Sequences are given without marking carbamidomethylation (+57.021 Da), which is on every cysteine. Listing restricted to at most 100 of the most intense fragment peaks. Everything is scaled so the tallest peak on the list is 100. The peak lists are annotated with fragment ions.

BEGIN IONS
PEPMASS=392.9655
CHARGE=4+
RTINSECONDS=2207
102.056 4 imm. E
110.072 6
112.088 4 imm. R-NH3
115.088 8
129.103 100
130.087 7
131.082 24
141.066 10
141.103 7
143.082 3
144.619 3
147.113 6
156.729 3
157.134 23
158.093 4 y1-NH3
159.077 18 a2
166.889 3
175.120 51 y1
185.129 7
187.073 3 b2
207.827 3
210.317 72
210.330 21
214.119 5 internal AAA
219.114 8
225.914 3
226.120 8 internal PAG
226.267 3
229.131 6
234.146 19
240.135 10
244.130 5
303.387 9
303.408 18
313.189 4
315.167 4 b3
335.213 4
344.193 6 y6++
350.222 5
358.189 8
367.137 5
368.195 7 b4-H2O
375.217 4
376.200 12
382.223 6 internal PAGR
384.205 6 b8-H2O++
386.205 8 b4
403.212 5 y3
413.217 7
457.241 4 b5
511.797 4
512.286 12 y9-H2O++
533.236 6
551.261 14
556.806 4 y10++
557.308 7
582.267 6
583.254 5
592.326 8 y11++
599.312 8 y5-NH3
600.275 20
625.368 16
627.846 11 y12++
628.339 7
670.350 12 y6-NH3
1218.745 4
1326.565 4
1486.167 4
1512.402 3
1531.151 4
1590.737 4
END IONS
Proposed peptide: ADKAAAEKPAGRPMR
Probability: 0.99
Mods: none | Molecular formula: C65H113N23O20S | Precursor error: +4.8 ppm | Bond coverage: 7 of 14 | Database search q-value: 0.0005 | Species: Drosophila melanogaster | Observed mass: 1567.833 Da

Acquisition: Source organism: Drosophila melanogaster. Digestion: trypsin. The fragmentation method was HCD.